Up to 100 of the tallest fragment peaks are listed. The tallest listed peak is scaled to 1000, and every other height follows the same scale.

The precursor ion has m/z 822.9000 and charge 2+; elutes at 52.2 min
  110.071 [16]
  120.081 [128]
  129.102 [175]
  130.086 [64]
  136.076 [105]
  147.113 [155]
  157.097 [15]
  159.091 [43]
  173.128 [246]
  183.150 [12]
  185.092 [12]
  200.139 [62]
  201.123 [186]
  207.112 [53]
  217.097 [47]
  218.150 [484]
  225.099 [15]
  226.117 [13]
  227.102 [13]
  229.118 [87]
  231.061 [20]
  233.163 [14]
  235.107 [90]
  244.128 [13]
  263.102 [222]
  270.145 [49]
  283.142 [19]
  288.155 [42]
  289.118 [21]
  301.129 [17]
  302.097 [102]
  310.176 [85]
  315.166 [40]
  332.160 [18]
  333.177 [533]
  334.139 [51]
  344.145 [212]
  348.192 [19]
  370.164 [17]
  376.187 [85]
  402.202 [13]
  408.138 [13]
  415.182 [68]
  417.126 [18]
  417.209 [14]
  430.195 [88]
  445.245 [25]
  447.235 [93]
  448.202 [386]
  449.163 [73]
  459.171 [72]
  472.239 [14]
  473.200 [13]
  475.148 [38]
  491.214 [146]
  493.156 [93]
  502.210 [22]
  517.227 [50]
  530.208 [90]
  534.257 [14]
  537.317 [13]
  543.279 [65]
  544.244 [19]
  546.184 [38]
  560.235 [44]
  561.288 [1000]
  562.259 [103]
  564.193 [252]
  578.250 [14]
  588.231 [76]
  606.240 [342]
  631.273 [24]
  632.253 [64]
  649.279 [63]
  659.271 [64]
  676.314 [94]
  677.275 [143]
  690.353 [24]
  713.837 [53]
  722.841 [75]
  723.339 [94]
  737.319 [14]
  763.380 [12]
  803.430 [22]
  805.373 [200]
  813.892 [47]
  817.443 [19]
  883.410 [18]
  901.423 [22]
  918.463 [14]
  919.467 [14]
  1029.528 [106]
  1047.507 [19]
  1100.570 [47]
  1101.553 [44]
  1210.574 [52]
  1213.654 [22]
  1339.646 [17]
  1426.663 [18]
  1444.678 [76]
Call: TVSFYEDLKN(deam)HYK
Match confidence: 0.99
Competing matches: none found
Chemical formula: C76H109N17O24; Calculated mass: 1643.7831 Da; Bond coverage: 11 of 12; From protein: Multiple inositol polyphosphate phosphatase 1 (MINPP1, Q9UNW1); Location: 451-463; Measured neutral mass: 1643.785 Da; Order not shown by the fragments: T1-V2
Peak identities:
110.071  Imm-H
120.081  Imm-F
129.102  y1-18
130.086  y1-17
136.076  Imm-Y
147.113  y1
173.128  a2
201.123  b2
270.145  b3-18
288.155  b3
310.176  y2
408.138  internal YED
417.209  b4-18
447.235  y3
472.239  internal DLKN(deam)
562.259  y4
690.353  y5
713.837  y11-18^2+
722.841  y11^2+
723.339  y11^2+ M+1
803.430  y6
813.892  p-18^2+
918.463  y7
919.467  y7 M+1
1047.507  y8
1210.574  y9
1339.646  y10-18
1426.663  y11-18
1444.678  y11

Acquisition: The biological source of the sample is Homo sapiens. Fragmented by HCD.